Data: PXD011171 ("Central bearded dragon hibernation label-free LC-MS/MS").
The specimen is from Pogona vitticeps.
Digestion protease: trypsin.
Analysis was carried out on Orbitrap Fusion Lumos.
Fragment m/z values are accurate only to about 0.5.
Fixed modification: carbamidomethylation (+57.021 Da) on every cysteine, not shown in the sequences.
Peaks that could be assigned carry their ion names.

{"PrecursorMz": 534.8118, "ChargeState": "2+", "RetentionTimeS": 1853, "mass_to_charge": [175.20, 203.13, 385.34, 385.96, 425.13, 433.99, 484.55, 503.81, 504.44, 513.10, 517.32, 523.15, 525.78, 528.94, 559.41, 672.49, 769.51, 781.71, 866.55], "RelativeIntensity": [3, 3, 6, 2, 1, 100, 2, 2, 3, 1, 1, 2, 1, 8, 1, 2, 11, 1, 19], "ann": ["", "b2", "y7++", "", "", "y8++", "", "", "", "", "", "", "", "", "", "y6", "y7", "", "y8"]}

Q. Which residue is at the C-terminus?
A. Arginine, written R.

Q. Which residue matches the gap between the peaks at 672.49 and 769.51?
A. gap=97.02; residue=proline (P); residue mass=97.05

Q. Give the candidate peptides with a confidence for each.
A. TTPPLQAKGR [firm, 99%]

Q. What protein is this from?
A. Myelin basic protein (MBP, A0ABM5GB13), residues 291 to 300.

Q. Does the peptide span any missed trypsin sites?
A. Uncut after K8; total 1.

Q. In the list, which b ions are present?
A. b2.